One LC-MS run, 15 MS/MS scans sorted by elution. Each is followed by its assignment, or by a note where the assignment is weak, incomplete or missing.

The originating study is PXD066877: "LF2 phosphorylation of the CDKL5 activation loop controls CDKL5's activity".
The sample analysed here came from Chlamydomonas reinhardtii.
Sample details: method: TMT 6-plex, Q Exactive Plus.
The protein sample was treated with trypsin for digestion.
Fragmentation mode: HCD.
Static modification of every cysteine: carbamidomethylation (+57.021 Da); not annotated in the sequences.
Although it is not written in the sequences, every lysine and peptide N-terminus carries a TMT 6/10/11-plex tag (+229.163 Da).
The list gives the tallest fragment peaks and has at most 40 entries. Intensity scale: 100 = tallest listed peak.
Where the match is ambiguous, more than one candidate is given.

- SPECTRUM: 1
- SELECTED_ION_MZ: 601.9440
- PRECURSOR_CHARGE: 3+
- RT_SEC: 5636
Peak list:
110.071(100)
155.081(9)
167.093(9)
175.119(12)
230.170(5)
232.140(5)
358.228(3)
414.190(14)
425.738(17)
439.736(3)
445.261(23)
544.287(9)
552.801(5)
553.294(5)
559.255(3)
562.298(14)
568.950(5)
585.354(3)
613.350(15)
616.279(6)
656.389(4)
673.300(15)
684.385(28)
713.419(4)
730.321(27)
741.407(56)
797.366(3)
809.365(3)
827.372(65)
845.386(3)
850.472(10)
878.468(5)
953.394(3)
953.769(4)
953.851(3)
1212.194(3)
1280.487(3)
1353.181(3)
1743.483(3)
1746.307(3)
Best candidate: AGSPAAGHPGGGGGSGS[+79.9663]GR isolated at M+1 (confidence 0.55) / AGSPAAGHPGGGGGS[+79.9663]GSGR isolated at M+1 (confidence 0.45)
Positional isomers that this scan does not fully resolve.
Fragment assignments for the first candidate:
Imm-H	110.07
internal PG	155.08
y1	175.12
whole tag	230.17
y2	232.14
b2	358.23
y11-H3PO4++	414.19
b8++	439.74
b3	445.26
y7-H3PO4	559.26
p-H3PO4+++	568.95
a5	585.35
b5	613.35
y8-H3PO4	616.28
a6	656.39
y9-H3PO4	673.30
b6	684.39
y10-H3PO4	730.32
b7	741.41
y11-H3PO4	827.37
a8	850.47
b8	878.47

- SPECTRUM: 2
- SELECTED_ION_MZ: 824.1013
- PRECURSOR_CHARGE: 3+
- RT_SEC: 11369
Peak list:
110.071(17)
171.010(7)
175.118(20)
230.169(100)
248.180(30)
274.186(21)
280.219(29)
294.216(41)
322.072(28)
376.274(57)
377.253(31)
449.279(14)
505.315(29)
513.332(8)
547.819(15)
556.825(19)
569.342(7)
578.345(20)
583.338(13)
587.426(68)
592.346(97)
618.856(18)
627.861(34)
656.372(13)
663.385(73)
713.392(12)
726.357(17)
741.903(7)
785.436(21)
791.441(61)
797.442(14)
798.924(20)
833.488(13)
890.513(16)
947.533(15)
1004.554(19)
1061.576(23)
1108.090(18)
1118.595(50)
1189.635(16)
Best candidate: SSGGAPGAGGGGGGGVPRRAGAFGAPR isolated at M+3 (confidence 0.60) / something else (confidence 0.40)
Fragment assignments:
y1	175.12
whole tag	230.17
y12++	627.86
y13++	656.37
y15++	713.39
y16++	741.90
y18++	798.92

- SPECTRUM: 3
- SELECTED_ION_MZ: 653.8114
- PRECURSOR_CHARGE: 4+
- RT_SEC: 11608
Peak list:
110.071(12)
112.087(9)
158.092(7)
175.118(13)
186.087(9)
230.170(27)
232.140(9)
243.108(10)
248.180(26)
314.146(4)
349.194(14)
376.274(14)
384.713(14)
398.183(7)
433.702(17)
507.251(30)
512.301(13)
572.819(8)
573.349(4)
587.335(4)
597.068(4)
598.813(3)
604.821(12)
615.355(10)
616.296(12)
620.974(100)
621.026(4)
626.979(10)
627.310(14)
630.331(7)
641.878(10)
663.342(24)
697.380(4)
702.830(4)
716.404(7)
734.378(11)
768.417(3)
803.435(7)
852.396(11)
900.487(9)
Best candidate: AAS[+79.9663]AANAAGGQVAAGGGGGGDAGVSTSGR isolated at M+1 (confidence 0.90)
Fragment assignments:
Imm-R-NH3	112.09
y1-NH3	158.09
y1	175.12
internal AGG	186.09
whole tag	230.17
y2	232.14
internal GGQ	243.11
internal NAAG	314.15
y5	507.25
b4-H3PO4	512.30
y7	663.34
b6-H3PO4	697.38
y8	734.38
b7-H3PO4	768.42

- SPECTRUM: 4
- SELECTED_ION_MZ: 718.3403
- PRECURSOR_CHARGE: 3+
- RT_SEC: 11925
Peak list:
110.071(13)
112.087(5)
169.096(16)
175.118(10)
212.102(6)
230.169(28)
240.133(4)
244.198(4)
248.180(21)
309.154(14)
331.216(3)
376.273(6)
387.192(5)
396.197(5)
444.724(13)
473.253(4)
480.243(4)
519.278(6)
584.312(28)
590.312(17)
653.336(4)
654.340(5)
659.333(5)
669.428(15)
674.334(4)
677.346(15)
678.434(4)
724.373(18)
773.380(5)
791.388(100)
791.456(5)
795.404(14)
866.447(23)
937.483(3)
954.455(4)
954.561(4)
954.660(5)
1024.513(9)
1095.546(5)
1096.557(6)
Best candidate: TMGASNPAASAAAAS[+79.9663]PNPTR isolated at M+1 (confidence 0.98)
Fragment assignments:
Imm-R-NH3	112.09
internal PA	169.10
y1	175.12
internal NP	212.10
whole tag	230.17
internal PAA	240.13
internal PNP	309.15
b1	331.22
b3	519.28
y5	584.31
b4	590.31
y6-H3PO4	653.34
y6-H3PO4 isotope	654.34
b5-H2O	659.33
b5	677.35
y7-H3PO4	724.37
b6-H2O	773.38
b6	791.39
y8-H3PO4	795.40
y9-H3PO4	866.45
y10-H3PO4	937.48
y11-H3PO4	1024.51
y12-H3PO4	1095.55
y12-H3PO4 isotope	1096.56

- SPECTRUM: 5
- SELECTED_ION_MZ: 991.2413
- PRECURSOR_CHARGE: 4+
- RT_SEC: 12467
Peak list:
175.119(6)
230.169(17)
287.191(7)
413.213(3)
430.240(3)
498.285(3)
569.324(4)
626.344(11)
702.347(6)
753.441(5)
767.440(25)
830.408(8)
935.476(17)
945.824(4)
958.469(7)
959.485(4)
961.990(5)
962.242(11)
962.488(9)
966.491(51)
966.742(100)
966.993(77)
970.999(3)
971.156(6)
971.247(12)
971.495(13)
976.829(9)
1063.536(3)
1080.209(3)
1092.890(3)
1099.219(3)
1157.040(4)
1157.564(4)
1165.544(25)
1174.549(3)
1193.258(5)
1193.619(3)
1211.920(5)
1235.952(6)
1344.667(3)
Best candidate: GPGGAGPPDQLKPGSGSRPGTSS[+79.9663]GYAGAGAGAGGSAPASR isolated at M+1 (confidence 0.20) / GPGGAGPPDQLKPGSGS[+79.9663]RPGTSSGYAGAGAGAGGSAPASR isolated at M+1 (confidence 0.20) / GPGGAGPPDQLKPGS[+79.9663]GSRPGTSSGYAGAGAGAGGSAPASR isolated at M+1 (confidence 0.20) / GPGGAGPPDQLKPGSGSRPGTS[+79.9663]SGYAGAGAGAGGSAPASR isolated at M+1 (confidence 0.20) / something else (confidence 0.20)
Positional isomers that this scan does not fully resolve.
Fragment assignments for the first candidate:
y1	175.12
whole tag	230.17
b1	287.19
y4-NH3	413.21
y4	430.24
b4	498.29
b5	569.32
b6	626.34
y8	702.35
b12++	767.44
y10	830.41
b9	935.48
y12	958.47
p-H3PO4++++	966.49
p-H3PO4++++ isotope	966.74
p-H3PO4++++ 2nd isotope	966.99
b10	1063.54
y15	1157.56
y28-H3PO4++	1165.54

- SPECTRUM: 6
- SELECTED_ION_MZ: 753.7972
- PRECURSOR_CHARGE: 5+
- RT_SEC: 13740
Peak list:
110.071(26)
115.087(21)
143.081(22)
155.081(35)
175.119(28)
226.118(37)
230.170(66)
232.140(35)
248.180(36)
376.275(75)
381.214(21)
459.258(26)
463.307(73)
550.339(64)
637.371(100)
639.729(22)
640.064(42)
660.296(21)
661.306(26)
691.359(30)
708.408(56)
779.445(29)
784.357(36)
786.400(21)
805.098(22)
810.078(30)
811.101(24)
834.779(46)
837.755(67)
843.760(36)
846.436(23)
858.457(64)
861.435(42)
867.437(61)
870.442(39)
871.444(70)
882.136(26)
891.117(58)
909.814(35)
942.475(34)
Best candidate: AALRPAGAS[+79.9663]TNVDEALRPQEATAAATAAAASSSK isolated at M+1 (confidence 0.40) / AALRPAGAST[+79.9663]NVDEALRPQEATAAATAAAASSSK isolated at M+1 (confidence 0.30) / AALRPAGASTNVDEALRPQEATAAAT[+79.9663]AAAASSSK isolated at M+1 (confidence 0.10) / AALRPAGASTNVDEALRPQEAT[+79.9663]AAATAAAASSSK isolated at M+1 (confidence 0.05)
Positional isomers that this scan does not fully resolve.
Fragment assignments for the first candidate:
internal PAG	226.12
whole tag	230.17
y1	376.28
y2	463.31
y3	550.34
y4	637.37
y5	708.41
y6	779.45
b20+++	786.40
b21+++	810.08
b22+++	843.76
b24+++	891.12

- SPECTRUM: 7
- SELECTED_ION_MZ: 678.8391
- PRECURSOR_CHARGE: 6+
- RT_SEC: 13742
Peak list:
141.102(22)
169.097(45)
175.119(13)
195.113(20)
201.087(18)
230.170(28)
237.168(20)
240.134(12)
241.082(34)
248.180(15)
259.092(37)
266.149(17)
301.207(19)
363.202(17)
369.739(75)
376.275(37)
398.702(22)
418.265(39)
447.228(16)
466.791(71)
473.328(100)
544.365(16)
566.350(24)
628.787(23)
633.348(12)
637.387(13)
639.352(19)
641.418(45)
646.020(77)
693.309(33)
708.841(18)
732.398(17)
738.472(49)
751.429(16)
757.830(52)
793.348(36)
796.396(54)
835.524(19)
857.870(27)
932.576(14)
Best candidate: AM[+15.9949]HAAS[+79.9663]PPPAEEAEEEEAAAAASPAIAAPAPPPPAPK isolated at M+1 (confidence 0.90)
Fragment assignments:
internal PA-CO	141.10
internal PA	169.10
internal PP	195.11
internal AE	201.09
whole tag	230.17
y2++	237.17
internal AAP	240.13
internal EE-H2O	241.08
internal EE	259.09
internal PPA	266.15
b1	301.21
internal PPPA	363.20
y5++	369.74
y1	376.28
b6-H3PO4++	398.70
y6++	418.27
b7-H3PO4++	447.23
y7++	466.79
y2	473.33
y3	544.37
b10++	628.79
y4	641.42
b11++	693.31
b12-H3PO4++	708.84
y5	738.47
b12++	757.83
b13++	793.35
b6-H3PO4	796.40
y6	835.52
b14++	857.87
y7	932.58

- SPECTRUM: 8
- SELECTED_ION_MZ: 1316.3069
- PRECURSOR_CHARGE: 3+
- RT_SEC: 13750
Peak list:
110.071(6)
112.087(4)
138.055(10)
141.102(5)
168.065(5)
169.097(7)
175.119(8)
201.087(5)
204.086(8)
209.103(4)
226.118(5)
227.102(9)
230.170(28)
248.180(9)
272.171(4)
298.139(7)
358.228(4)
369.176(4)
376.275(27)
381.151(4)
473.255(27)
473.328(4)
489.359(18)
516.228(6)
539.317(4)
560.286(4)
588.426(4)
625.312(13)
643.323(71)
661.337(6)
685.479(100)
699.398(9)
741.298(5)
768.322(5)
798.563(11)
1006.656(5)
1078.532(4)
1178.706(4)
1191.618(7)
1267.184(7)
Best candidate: GADST[+79.9663]PPSTALPGGGGGGGGVDSTSGSSADGDAHIPVIK isolated at M+2 (confidence 0.25) / GADSTPPSTALPGGGGGGGGVDSTSGSS[+79.9663]ADGDAHIPVIK isolated at M+2 (confidence 0.10) / GADSTPPSTALPGGGGGGGGVDS[+79.9663]TSGSSADGDAHIPVIK isolated at M+2 (confidence 0.10) / GADSTPPSTALPGGGGGGGGVDSTSGS[+79.9663]SADGDAHIPVIK isolated at M+2 (confidence 0.10) / something else (confidence 0.45)
Positional isomers that this scan does not fully resolve.
Fragment assignments for the first candidate:
Imm-H	110.07
internal AH	209.10
whole tag	230.17
b2	358.23
y1	376.28
internal GDAH	381.15
b3	473.26
y2	489.36
b4	560.29
y3	588.43
b5-H3PO4	643.32
y4	685.48
b5	741.30
y5	798.56
y7	1006.66
y9	1178.71

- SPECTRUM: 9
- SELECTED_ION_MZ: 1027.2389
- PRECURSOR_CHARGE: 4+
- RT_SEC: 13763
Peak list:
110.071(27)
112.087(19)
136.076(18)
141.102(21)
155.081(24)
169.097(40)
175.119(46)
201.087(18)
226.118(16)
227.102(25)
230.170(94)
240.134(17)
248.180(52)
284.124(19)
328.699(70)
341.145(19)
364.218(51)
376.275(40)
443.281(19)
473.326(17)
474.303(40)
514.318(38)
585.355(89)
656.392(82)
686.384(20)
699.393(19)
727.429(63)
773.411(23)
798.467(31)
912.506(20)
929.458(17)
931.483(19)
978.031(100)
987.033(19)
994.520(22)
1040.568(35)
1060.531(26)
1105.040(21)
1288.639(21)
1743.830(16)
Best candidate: AAAAAAAAGGQPGEGIAT[+79.9663]SPRPN[+0.9840]GVTM[+15.9949]DLDESASPDVSLR isolated at M+1 (confidence 0.70) / AAAAAAAAGGQPGEGIATS[+79.9663]PRPNGVTM[+15.9949]DLDESASPDVSLR isolated at M+2 (confidence 0.15) / something else (confidence 0.15)
Fragment assignments for the first candidate:
Imm-R-NH3	112.09
internal PG	155.08
y1	175.12
internal QP	226.12
whole tag	230.17
internal PGE	284.12
internal PGEG	341.15
b3	443.28
y4	474.30
b4	514.32
b5	585.36
b6	656.39
y6	686.38
b7	727.43
y7	773.41
b8	798.47
b10	912.51
y9	931.48
b21-H3PO4++	994.52
b11	1040.57
y10	1060.53
y12	1288.64
y17-CH4SO	1743.83

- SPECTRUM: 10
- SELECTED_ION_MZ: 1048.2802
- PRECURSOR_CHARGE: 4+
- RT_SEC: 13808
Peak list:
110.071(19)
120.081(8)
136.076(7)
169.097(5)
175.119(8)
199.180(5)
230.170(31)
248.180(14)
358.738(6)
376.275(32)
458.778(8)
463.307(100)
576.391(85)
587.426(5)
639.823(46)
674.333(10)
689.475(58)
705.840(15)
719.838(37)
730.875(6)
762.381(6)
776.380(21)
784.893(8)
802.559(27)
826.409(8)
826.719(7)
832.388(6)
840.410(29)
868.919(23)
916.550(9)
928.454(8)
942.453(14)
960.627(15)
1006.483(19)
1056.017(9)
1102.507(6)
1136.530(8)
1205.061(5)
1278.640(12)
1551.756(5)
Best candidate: KEAESCDCLQGFQVCHSLGGGTGSGM[+15.9949]GTLLISK isolated at M+2 (confidence 0.98)
Fragment assignments:
Imm-H	110.07
Imm-F	120.08
whole tag	230.17
b2++	358.74
y1	376.28
b4++	458.78
y2	463.31
y3	576.39
b1	587.43
b7++	639.82
y4	689.48
b8++	719.84
b9++	776.38
y5	802.56
b17+++	832.39
b10++	840.41
b11++	868.92
b4	916.55
b12++	942.45
y7	960.63
b13++	1006.48
b14++	1056.02
b7	1278.64
b9	1551.76

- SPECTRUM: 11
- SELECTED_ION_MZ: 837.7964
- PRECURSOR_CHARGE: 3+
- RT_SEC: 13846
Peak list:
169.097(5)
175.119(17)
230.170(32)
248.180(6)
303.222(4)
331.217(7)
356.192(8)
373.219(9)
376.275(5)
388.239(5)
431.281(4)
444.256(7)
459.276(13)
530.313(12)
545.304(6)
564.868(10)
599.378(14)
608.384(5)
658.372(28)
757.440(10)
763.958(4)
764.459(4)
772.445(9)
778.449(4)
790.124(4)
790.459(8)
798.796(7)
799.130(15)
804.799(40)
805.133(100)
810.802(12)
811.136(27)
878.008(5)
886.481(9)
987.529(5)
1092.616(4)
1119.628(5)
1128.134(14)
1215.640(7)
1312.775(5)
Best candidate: TGAAQVETLDS[+79.9663]LKLTAPTR isolated at M+1 (confidence 0.98)
Fragment assignments:
internal AP	169.10
y1	175.12
whole tag	230.17
a1	303.22
b1	331.22
y3-NH3	356.19
y3	373.22
b2	388.24
a3	431.28
y4	444.26
b3	459.28
b4	530.31
y5	545.30
y8++	564.87
y9-H3PO4++	599.38
b5	658.37
b6	757.44
y12-H3PO4++	763.96
y12-H3PO4++ isotope	764.46
p-H3PO4+++	804.80
p-H3PO4+++ isotope	805.13
b13-H3PO4++	878.01
b7	886.48
b8	987.53
b10	1215.64
y10-H3PO4	1312.78

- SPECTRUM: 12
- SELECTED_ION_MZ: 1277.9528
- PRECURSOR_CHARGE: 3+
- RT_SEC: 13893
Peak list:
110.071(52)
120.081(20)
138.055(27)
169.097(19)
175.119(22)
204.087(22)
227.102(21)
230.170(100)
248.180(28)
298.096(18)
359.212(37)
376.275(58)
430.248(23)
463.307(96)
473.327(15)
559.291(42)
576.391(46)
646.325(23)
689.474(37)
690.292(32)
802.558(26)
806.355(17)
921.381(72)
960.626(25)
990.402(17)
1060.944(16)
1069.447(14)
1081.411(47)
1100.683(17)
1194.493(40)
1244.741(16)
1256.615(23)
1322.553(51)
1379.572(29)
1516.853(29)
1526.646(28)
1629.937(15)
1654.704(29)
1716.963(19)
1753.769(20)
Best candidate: EAESCDCLQGFQVCHSLGGGTGSGM[+15.9949]GTLLISK isolated at M+1 (confidence 0.99)
Fragment assignments:
Imm-H	110.07
Imm-F	120.08
whole tag	230.17
internal CH	298.10
b1	359.21
y1	376.28
b2	430.25
y2	463.31
b3	559.29
y3	576.39
b4	646.33
y4	689.47
y5	802.56
b5	806.36
b6	921.38
y7	960.63
b16-NH3++	1060.94
b16++	1069.45
b7	1081.41
y9-CH4SO	1100.68
b8	1194.49
y11-CH4SO	1244.74
b9	1322.55
b10	1379.57
y15-CH4SO	1516.85
b11	1526.65
y16-CH4SO	1629.94
b12	1654.70
y17-CH4SO	1716.96
b13	1753.77

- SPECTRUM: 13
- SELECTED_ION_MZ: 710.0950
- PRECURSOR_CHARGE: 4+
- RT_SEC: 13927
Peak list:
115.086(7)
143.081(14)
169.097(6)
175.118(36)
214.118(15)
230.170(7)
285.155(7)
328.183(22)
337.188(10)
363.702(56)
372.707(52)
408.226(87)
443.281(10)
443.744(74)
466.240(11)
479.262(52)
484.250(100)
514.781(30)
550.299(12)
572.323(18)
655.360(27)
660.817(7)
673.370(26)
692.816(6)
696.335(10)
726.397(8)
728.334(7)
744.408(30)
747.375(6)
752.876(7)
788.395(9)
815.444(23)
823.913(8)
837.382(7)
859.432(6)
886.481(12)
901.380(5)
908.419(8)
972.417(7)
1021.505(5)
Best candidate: AAAETAAAAAAALAASGSDRPM[+15.9949]T[+79.9663]PPDR isolated at M+1 (confidence 0.50) / AAAETAAAAAAALAAS[+79.9663]GSDRPM[+15.9949]TPPDR isolated at M+1 (confidence 0.20) / AAAETAAAAAAALAASGS[+79.9663]DRPM[+15.9949]TPPDR isolated at M+1 (confidence 0.20)
Positional isomers that this scan does not fully resolve.
Fragment assignments for the first candidate:
y1	175.12
internal AAA	214.12
whole tag	230.17
internal AAAA	285.16
b3	443.28
y4-H2O	466.24
y4	484.25
b4	572.32
b5-H2O	655.36
b5	673.37
y13-H3PO4++	692.82
b6-H2O	726.40
y14-H3PO4++	728.33
b6	744.41
b7	815.44
b8	886.48

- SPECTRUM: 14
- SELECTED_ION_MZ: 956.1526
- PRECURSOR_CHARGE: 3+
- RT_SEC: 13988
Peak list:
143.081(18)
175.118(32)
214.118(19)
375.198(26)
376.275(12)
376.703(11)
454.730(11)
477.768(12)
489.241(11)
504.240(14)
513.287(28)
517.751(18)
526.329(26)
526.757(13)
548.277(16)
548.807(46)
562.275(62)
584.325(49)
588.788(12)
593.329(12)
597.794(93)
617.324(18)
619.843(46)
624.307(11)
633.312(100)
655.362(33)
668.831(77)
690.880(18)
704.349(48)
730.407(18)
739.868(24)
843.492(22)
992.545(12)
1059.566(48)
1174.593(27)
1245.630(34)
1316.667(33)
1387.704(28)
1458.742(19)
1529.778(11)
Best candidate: RAS[+79.9663]GVGASGAAAAAAAAADSELLLEAER isolated at M+1 (confidence 0.95)
Fragment assignments:
internal AA	143.08
y1	175.12
internal GVG	214.12
y3	375.20
b7++	454.73
b9-H3PO4++	477.77
b8-H2O++	489.24
y4	504.24
b10-H3PO4++	513.29
b9-H2O++	517.75
b3-H3PO4	526.33
b9++	526.76
b11-H3PO4++	548.81
b10++	562.28
b12-H3PO4++	584.33
b11-H2O++	588.79
b11++	597.79
y5	617.32
b13-H3PO4++	619.84
b3	624.31
b12++	633.31
b14-H3PO4++	655.36
b13++	668.83
b15-H3PO4++	690.88
b14++	704.35
y6	730.41
b15++	739.87
y7	843.49
y9	1059.57
y10	1174.59
y11	1245.63
y12	1316.67
y13	1387.70
y14	1458.74
y15	1529.78

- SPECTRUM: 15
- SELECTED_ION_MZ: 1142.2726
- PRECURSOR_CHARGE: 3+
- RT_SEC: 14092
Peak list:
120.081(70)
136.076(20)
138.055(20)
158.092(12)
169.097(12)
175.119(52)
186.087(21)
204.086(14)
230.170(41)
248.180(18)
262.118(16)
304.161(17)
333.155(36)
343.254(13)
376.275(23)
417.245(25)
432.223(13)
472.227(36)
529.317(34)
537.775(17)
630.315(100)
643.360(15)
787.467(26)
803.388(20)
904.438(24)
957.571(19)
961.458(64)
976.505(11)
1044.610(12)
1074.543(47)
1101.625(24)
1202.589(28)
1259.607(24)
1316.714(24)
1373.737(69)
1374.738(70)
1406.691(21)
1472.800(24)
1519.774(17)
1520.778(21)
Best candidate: LADNCTGLQGFLVFNAVGGGTGSGLGSLLLER isolated at M+2 (confidence 0.95)
Fragment assignments:
Imm-F	120.08
y1-NH3	158.09
y1	175.12
internal QG	186.09
whole tag	230.17
internal FN	262.12
y2	304.16
internal QGF	333.16
b1	343.25
y3	417.25
internal VFNA	432.22
b3	529.32
b4	643.36
y7	787.47
b5	803.39
b6	904.44
y9	957.57
b7	961.46
y10	1044.61
b8	1074.54
y11	1101.63
y14	1316.71
y15	1373.74
y15 isotope	1374.74
b11	1406.69
y16	1472.80
b12	1519.77
b12 isotope	1520.78